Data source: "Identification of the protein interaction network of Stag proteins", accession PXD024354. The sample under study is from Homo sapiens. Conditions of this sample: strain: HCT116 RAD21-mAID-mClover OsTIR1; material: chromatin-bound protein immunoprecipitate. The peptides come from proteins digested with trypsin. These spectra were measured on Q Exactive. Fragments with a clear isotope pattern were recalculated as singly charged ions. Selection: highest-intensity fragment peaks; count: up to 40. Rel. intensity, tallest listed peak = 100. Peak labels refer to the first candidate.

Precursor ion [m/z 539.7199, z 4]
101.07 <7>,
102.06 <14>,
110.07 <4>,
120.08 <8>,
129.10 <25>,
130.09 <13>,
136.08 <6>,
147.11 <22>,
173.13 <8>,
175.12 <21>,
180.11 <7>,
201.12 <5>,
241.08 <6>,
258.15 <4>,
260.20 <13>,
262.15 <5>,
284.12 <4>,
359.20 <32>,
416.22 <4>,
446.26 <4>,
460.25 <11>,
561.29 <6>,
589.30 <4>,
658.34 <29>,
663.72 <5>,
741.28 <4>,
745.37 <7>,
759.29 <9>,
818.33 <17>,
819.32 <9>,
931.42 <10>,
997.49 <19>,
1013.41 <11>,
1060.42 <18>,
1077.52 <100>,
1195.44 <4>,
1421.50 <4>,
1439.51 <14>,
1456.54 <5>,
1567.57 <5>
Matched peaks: y1+ 175.12, y2+ 262.15, y3+ 359.20, y3++ 180.11, y4+ 460.25, y5+ 589.30, b2+ 201.12, b11+ 1195.44, b13+ 1439.51, b14+ 1567.57, b13-H2O+ 1421.50, a2+ 173.13, Imm-Q 101.07, Imm-E 102.06
Candidate peptides:
1. LSEGSQPAEEEEDQETPSR and a calcium ion in place of two protons (+37.947 Da), position not fixed by the fragments (0.40)
Measured neutral mass: 2154.850 Da